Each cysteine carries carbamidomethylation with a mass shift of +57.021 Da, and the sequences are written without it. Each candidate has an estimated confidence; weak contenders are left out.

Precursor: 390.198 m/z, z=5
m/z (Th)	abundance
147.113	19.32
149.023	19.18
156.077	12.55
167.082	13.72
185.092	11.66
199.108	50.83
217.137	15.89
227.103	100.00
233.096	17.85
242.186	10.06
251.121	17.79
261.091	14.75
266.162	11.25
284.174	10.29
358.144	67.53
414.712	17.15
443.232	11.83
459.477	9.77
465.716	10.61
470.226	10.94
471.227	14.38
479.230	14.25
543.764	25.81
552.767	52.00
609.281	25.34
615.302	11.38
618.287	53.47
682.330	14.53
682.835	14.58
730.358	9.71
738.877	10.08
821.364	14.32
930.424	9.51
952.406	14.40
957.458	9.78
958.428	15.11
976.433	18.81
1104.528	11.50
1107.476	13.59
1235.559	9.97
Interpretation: LPEMLKMFEDRLCHK (99%)
Modified residues: only the fixed ones
Elemental formula: C85H139N23O23S3
Theoretical neutral mass: 1945.9576 Da
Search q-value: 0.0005
Observed mass: 1945.954 Da
Order not shown by the fragments: L1-M4, D10-C13
Marked peaks:
147.113,y1
266.162,y2-H2O
284.174,y2
358.144,internal PEM
414.712,y6++
443.232,a4
470.226,y7-H2O++
471.227,b4
479.230,y7++
543.764,y8-H2O++
552.767,y8++
609.281,b10-NH3++
618.287,y9++
682.330,y10++
682.835,y10++ isotope
730.358,y11-NH3++
738.877,y11++
957.458,y7
1104.528,y8
1235.559,y9

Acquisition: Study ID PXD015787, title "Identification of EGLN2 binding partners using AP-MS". Species of origin: Homo sapiens. The sample: material: cell lysate GST pull-down; extract: GST affinity purification, tryptic peptides. Cleaved with trypsin. MS2 spectra: HCD, acquired on Q Exactive.